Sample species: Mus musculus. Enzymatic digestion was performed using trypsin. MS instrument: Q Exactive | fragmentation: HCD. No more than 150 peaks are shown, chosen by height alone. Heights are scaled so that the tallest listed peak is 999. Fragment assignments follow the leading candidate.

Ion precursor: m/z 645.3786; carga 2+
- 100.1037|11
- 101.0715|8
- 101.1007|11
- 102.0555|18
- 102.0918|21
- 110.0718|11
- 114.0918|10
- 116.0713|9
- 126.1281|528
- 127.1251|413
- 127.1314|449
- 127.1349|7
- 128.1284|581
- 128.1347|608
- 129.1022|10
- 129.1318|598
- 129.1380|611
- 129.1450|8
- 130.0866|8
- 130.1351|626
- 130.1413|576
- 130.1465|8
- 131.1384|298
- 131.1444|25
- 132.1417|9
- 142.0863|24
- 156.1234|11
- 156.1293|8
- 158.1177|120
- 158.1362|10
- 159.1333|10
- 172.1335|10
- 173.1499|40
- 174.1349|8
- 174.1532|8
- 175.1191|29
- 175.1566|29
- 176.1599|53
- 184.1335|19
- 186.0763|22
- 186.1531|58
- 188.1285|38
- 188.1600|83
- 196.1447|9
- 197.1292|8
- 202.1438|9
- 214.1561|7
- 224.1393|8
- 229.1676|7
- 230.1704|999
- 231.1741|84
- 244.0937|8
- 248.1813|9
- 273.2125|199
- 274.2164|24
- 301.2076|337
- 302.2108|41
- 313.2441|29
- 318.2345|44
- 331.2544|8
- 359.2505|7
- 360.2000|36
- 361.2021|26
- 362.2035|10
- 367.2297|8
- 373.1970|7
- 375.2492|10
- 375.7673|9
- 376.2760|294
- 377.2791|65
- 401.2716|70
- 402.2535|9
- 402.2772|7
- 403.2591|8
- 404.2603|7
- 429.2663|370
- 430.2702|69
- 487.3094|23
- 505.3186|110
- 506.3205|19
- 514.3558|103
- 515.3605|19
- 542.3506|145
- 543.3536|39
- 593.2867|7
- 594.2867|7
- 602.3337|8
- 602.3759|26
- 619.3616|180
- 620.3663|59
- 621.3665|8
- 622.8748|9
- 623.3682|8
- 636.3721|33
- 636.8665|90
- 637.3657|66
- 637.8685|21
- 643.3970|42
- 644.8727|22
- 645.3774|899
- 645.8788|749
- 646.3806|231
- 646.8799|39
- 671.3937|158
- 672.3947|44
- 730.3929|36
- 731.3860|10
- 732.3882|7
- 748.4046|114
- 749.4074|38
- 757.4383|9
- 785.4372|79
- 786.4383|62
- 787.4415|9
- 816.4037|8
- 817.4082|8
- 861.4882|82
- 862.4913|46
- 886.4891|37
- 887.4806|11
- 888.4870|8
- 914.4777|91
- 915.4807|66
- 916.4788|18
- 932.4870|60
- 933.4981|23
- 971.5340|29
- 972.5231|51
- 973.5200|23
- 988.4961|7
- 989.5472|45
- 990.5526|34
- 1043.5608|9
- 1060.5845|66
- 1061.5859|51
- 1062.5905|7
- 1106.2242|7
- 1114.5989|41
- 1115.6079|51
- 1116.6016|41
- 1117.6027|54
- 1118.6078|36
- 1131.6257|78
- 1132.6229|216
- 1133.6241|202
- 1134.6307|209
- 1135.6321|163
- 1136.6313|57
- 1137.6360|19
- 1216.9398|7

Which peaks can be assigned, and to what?
ion	m/z
y1 +K[TMT6plex]	376.28
y2 +E	505.32
y3 +N	619.36
y4 +E	748.40
y5 +L	861.49
y6 +Q	989.55
b1 +[TMT6plex]-A	301.21
b2 +Q	429.27
b3 +L	542.35
b4 +E	671.39
b5 +N	785.44
b6 +E	914.48
y1-NH3	359.25
y2-H2O	487.31
y3-NH3	602.33
y4-H2O	730.39
y6-H2O	971.53
y6-NH3	972.52
a1	273.21
a2	401.27
a3	514.36
a4	643.40
a5	757.44
a6	886.49
precursor-H2O 2+	636.37
precursor-NH3 2+	636.87
precursor 2+	645.38
internal-EN	244.09
Q immonium	101.07
E immonium	102.06
whole tag	230.17
tag reporter	126.13
tag reporter	127.13
tag reporter	127.13
tag reporter	127.13
tag reporter	128.13
tag reporter	128.13
tag reporter	129.13
tag reporter	129.14
tag reporter	129.15
tag reporter	130.14
tag reporter	130.14
tag reporter	130.15
tag reporter	131.14
tag reporter	131.14
tag reporter iso1	132.14
whole tag iso1	231.17
a1 iso1	274.22
b1 iso1	302.21
y1 iso1	377.28
a2 iso1	402.28
b2 iso1	430.27
y2 iso1	506.32
a3 iso1	515.36
b3 iso1	543.35
y3 iso1	620.37
y3 iso2	621.37
precursor-NH3 2+ iso1	637.37
precursor-NH3 2+ iso2	637.87
precursor 2+ iso1	645.88
precursor 2+ iso2	646.38
precursor 2+ iso3	646.88
b4 iso1	672.39
y4 iso1	749.41
b5 iso1	786.44
b5 iso2	787.44
y5 iso1	862.49
b6 iso1	915.48
b6 iso2	916.48
y6-NH3 iso1	973.52
y6 iso1	990.55

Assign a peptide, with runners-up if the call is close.
[TMT6plex]-AQLENEK[TMT6plex], 0.99

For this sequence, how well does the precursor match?
Calculated m/z 645.3769 implies an error of +2.6 ppm.

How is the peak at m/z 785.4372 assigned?
m/z 785.4372 is assigned as b5, that is, the first 5 residues (AQLEN), charge 1+.

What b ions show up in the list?
b1, b2, b3, b4, b5 and b6.

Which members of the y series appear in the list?
y1, y2, y3, y4, y5 and y6.